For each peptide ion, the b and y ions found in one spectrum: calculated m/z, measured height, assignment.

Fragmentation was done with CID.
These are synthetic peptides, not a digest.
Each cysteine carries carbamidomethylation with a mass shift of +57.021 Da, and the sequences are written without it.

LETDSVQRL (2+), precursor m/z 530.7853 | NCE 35
243.134, 40 = b2 | 258.169, 1 = y4²⁺ | 288.203, 16 = y2 | 301.685, 1 = y5²⁺ | 344.182, 8 = b3 |
359.198, 1 = y6²⁺ | 409.722, 11 = y7²⁺ | 416.262, 28 = y3 | 459.209, 7 = b4 | 465.238, 37 = b8²⁺ |
474.243, 3 = y8²⁺ | 515.330, 11 = y4 | 546.241, 3 = b5 | 602.362, 20 = y5 | 645.309, 7 = b6 |
717.389, 17 = y6 | 773.368, 5 = b7 | 818.437, 100 = y7 | 929.469, 3 = b8 | 947.479, 3 = y8

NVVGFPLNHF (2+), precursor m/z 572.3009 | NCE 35
166.086, 5 = y1 | 214.119, 28 = b2 | 303.145, 1 = y2 | 313.187, 45 = b3 | 314.166, 6 = y5²⁺ |
370.208, 7 = b4 | 416.211, 2 = y7²⁺ | 417.188, 2 = y3 | 465.745, 24 = y8²⁺ | 489.761, 55 = b9²⁺ |
515.279, 4 = y9²⁺ | 517.277, 28 = b5 | 530.272, 3 = y4 | 614.330, 1 = b6 | 627.325, 55 = y5 |
727.414, 1 = b7 | 774.393, 19 = y6 | 831.415, 100 = y7 | 841.457, 1 = b8 | 930.483, 100 = y8 |
978.516, 24 = b9 | 1029.552, 1 = y9

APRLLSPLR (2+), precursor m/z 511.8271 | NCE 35
169.097, 2 = b2 | 175.119, 49 = y1 | 276.187, 1 = b5²⁺ | 288.203, 2 = y2 | 293.190, 1 = y5²⁺ |
319.703, 1 = b6²⁺ | 325.198, 18 = b3 | 368.229, 32 = b7²⁺ | 385.256, 14 = y3 | 424.771, 3 = b8²⁺ |
427.782, 50 = y7²⁺ | 438.282, 9 = b4 | 472.288, 28 = y4 | 476.309, 16 = y8²⁺ | 551.366, 18 = b5 |
585.372, 36 = y5 | 638.398, 39 = b6 | 698.456, 69 = y6 | 735.451, 3 = b7 | 848.535, 100 = b8 |
854.557, 1 = y7 | 951.610, 1 = y8

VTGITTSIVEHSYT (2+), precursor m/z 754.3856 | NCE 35
258.145, 2 = b3 | 283.129, 3 = y2 | 370.161, 2 = y3 | 371.229, 13 = b4 | 424.711, 1 = y7²⁺ |
468.227, 1 = y8²⁺ | 472.277, 6 = b5 | 507.220, 11 = y4 | 569.809, 6 = b11²⁺ | 573.324, 13 = b6 |
613.325, 22 = b12²⁺ | 636.262, 46 = y5 | 654.328, 8 = y12²⁺ | 660.356, 5 = b7 | 694.856, 100 = b13²⁺ |
704.851, 10 = y13²⁺ | 735.331, 32 = y6 | 773.440, 10 = b8 | 848.415, 18 = y7 | 872.509, 11 = b9 |
935.447, 30 = y8 | 1001.551, 8 = b10 | 1036.495, 28 = y9 | 1137.542, 66 = y10 | 1138.610, 38 = b11 |
1225.642, 18 = b12 | 1250.626, 3 = y11 | 1307.648, 17 = y12 | 1388.706, 6 = b13 | 1408.695, 1 = y13

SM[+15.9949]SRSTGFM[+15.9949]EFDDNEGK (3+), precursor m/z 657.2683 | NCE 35
204.134, 7 = y2 | 224.114, 1 = y4²⁺ | 235.075, 5 = b2 | 281.627, 1 = y5²⁺ | 283.124, 4 = b5²⁺ |
322.107, 1 = b3 | 333.177, 7 = y3 | 339.140, 3 = y6²⁺ | 362.158, 2 = b7²⁺ | 412.675, 12 = y7²⁺ |
435.692, 24 = b8²⁺ | 447.220, 20 = y4 | 477.196, 28 = y8²⁺ | 478.208, 11 = b4 | 509.210, 69 = b9²⁺ |
550.714, 61 = y9²⁺ | 562.247, 33 = y5 | 565.240, 25 = b5 | 573.731, 98 = b10²⁺ | 624.248, 48 = y10²⁺ |
647.266, 40 = b11²⁺ | 666.288, 17 = b6 | 677.274, 91 = y6 | 703.282, 10 = y12²⁺ | 704.779, 37 = b12²⁺ |
723.309, 25 = b7 | 746.798, 9 = y13²⁺ | 762.292, 18 = b13²⁺ | 819.314, 13 = b14²⁺ | 824.342, 100 = y7 |
868.365, 79 = y15²⁺ | 870.377, 59 = b8 | 883.835, 34 = b15²⁺ | 912.346, 26 = b16²⁺ | 941.883, 5 = y16²⁺ |
953.385, 76 = y8 | 1017.413, 10 = b9 | 1100.420, 11 = y9 | 1146.455, 5 = b10 | 1247.489, 1 = y10 |
1293.524, 1 = b11 | 1304.510, 1 = y11

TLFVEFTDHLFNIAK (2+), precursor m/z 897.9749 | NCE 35
331.234, 4 = y3 | 362.207, 14 = b3 | 421.748, 1 = y7²⁺ | 445.277, 12 = y4 | 461.276, 5 = b4 |
479.261, 1 = y8²⁺ | 529.785, 1 = y9²⁺ | 590.318, 7 = b5 | 592.345, 24 = y5 | 602.306, 2 = b10²⁺ |
603.319, 6 = y10²⁺ | 667.841, 12 = y11²⁺ | 675.840, 2 = b11²⁺ | 705.429, 16 = y6 | 717.375, 37 = y12²⁺ |
732.862, 8 = b12²⁺ | 737.387, 5 = b6 | 789.404, 8 = b13²⁺ | 790.909, 100 = y13²⁺ | 838.435, 4 = b7 |
842.488, 37 = y7 | 847.451, 7 = y14²⁺ | 953.461, 5 = b8 | 957.515, 30 = y8 | 1058.563, 52 = y9 |
1090.520, 14 = b9 | 1203.604, 26 = b10 | 1205.631, 68 = y10 | 1334.674, 54 = y11 | 1350.673, 22 = b11 |
1433.742, 17 = y12 | 1464.716, 15 = b12 | 1577.800, 27 = b13 | 1580.811, 8 = y13 | 1648.837, 18 = b14

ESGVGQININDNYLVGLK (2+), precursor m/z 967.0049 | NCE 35
317.218, 21 = y3 | 373.172, 1 = b4 | 416.287, 12 = y4 | 430.193, 2 = b5 | 518.277, 1 = y9²⁺ |
529.371, 11 = y5 | 558.252, 4 = b6 | 631.841, 1 = y11²⁺ | 671.336, 12 = b7 | 688.383, 3 = y12²⁺ |
692.434, 9 = y6 | 752.412, 3 = y13²⁺ | 780.923, 11 = y14²⁺ | 785.379, 6 = b8 | 806.477, 15 = y7 |
830.457, 13 = y15²⁺ | 858.968, 18 = y16²⁺ | 898.463, 12 = b9 | 902.484, 10 = y17²⁺ | 921.504, 22 = y8 |
1012.506, 4 = b10 | 1035.547, 76 = y9 | 1127.533, 7 = b11 | 1148.631, 27 = y10 | 1241.576, 3 = b12 |
1262.674, 100 = y11 | 1375.758, 35 = y12 | 1404.639, 4 = b13 | 1503.817, 4 = y13 | 1517.723, 3 = b14 |
1560.838, 13 = y14 | 1616.792, 13 = b15 | 1659.906, 1 = y15 | 1673.813, 2 = b16 | 1716.928, 1 = y16 |
1786.897, 4 = b17 | 1803.960, 1 = y17

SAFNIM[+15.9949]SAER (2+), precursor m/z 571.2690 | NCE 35
159.076, 1 = b2 | 175.119, 2 = y1 | 304.162, 7 = y2 | 305.137, 1 = y5²⁺ | 306.145, 5 = b3 |
361.679, 1 = y6²⁺ | 375.199, 7 = y3 | 418.700, 1 = y7²⁺ | 420.188, 6 = b4 | 462.231, 24 = y4 |
492.234, 100 = y8²⁺ | 527.753, 3 = y9²⁺ | 533.272, 18 = b5 | 609.266, 55 = y5 | 680.307, 10 = b6 |
722.350, 20 = y6 | 767.339, 2 = b7 | 836.393, 28 = y7 | 838.376, 4 = b8 | 967.419, 5 = b9 |
983.461, 9 = y8 | 1054.499, 1 = y9

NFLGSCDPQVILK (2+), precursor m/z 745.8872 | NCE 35
260.197, 13 = y2 | 262.119, 14 = b2 | 349.234, 3 = y6²⁺ | 373.281, 23 = y3 | 375.203, 36 = b3 |
432.224, 12 = b4 | 472.349, 9 = y4 | 519.256, 10 = b5 | 530.279, 2 = y9²⁺ | 600.408, 6 = y5 |
615.332, 65 = y11²⁺ | 679.287, 7 = b6 | 688.866, 15 = y12²⁺ | 697.461, 24 = y6 | 794.314, 12 = b7 |
812.488, 25 = y7 | 972.518, 24 = y8 | 1019.425, 2 = b9 | 1059.550, 24 = y9 | 1116.572, 100 = y10 |
1118.494, 41 = b10 | 1229.656, 27 = y11 | 1231.578, 15 = b11 | 1344.662, 11 = b12

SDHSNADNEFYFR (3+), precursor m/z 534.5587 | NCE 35
175.119, 3 = y1 | 203.066, 1 = b2 | 214.082, 1 = b4²⁺ | 243.129, 2 = y3²⁺ | 271.104, 1 = b5²⁺ |
306.622, 1 = b6²⁺ | 316.663, 11 = y4²⁺ | 322.187, 15 = y2 | 340.125, 1 = b3 | 364.136, 6 = b7²⁺ |
381.184, 2 = y5²⁺ | 421.157, 8 = b8²⁺ | 427.157, 1 = b4 | 438.206, 11 = y6²⁺ | 485.251, 100 = y3 |
485.678, 100 = b9²⁺ | 495.719, 4 = y7²⁺ | 541.200, 6 = b5 | 559.213, 21 = b10²⁺ | 588.259, 1 = y9²⁺ |
612.237, 5 = b6 | 631.775, 2 = y10²⁺ | 632.319, 64 = y4 | 640.744, 5 = b11²⁺ | 700.305, 1 = y11²⁺ |
714.279, 3 = b12²⁺ | 727.264, 10 = b7 | 757.818, 1 = y12²⁺ | 761.362, 7 = y5 | 841.307, 4 = b8 |
875.405, 3 = y6 | 970.350, 6 = b9 | 990.432, 1 = y7 | 1061.469, 1 = y8 | 1117.418, 1 = b10 |
1175.512, 1 = y9

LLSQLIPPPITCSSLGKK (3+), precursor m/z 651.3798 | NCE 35
223.160, 1 = y4²⁺ | 227.175, 7 = b2 | 275.208, 1 = y2 | 310.192, 1 = y6²⁺ | 314.207, 3 = b3 |
332.229, 1 = y3 | 390.208, 1 = y7²⁺ | 440.731, 1 = y8²⁺ | 442.266, 11 = b4 | 445.313, 1 = y4 |
497.273, 1 = y9²⁺ | 532.345, 1 = y5 | 555.350, 20 = b5 | 594.326, 5 = y11²⁺ | 619.377, 2 = y6 |
642.853, 100 = y12²⁺ | 668.434, 13 = b6 | 699.395, 88 = y13²⁺ | 755.937, 40 = y14²⁺ | 765.487, 1 = b7 |
779.408, 2 = y7 | 819.966, 12 = y15²⁺ | 862.540, 2 = b8 | 863.482, 60 = y16²⁺ | 880.456, 1 = y8 |
903.513, 2 = b17²⁺ | 920.024, 1 = y17²⁺ | 959.592, 1 = b9 | 993.540, 1 = y9 | 1072.677, 1 = b10 |
1090.593, 1 = y10 | 1173.724, 1 = b11 | 1187.645, 1 = y11 | 1284.698, 3 = y12 | 1333.755, 1 = b12 |
1397.782, 1 = y13 | 1638.925, 1 = y15